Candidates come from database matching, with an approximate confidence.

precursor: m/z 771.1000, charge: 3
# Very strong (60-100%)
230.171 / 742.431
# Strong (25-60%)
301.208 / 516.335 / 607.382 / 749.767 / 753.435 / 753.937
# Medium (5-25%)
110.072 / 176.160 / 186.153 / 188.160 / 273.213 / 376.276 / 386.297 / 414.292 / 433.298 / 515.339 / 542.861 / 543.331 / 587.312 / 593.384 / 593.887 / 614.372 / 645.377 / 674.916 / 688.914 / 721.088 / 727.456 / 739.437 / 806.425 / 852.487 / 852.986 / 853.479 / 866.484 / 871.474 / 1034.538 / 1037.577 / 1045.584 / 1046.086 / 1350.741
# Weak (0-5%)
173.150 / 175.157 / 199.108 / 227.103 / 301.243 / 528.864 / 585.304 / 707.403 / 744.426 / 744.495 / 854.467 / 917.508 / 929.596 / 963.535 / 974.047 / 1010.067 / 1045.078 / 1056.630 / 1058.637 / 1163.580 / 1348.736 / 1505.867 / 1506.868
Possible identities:
- (tmt)-AIEALK(tmt)EYEPEM(ox)GK(tmt) (confidence 0.98)
Theoretical neutral mass: 2310.2750 Da
Error: +1.4 ppm
Cleavages seen: 12 of 13
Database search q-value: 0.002
Neutral mass: 2310.278 Da
Specificity: one end was not made by the enzyme
Order not shown by the fragments: P10-E11
Explained peaks: 230.171 is intact tag | 742.431 is y5-CH4SO | 301.208 is b1 | 749.767 is p-CH4SO+++ | 607.382 is b7++ | 516.335 is y3-CH4SO | 753.937 is b9++ isotope | 753.435 is b9++ | 543.331 is b3 | 614.372 is b4 | 688.914 is b8++ | 433.298 is y2 | 273.213 is a1 | 376.276 is y1 | 414.292 is b2 | 542.861 is b6++ | 727.456 is b5 | 1034.538 is y7-CH4SO | 386.297 is a2 | 645.377 is y4-CH4SO | 871.474 is y6-CH4SO | 515.339 is a3 | 866.484 is b11++ | 806.425 is y5 | 744.426 is b9-H2O++ | 1506.868 is b9 isotope | 1163.580 is y8-CH4SO | 1505.867 is b9

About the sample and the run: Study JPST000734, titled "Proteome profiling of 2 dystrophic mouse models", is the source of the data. The sample under study is from Mus musculus. Sample conditions: strain: C57BL/6 background; material: tibialis anterior muscle; health: mixed: healthy and Duchenne muscular dystrophy models; time: 16 weeks of age; multiplexed genotypes: wild type, mdx, mdx52 (3 mice each); fraction: IEF fraction 54. The peptides result from digestion with trypsin. Setup: Q Exactive, HCD.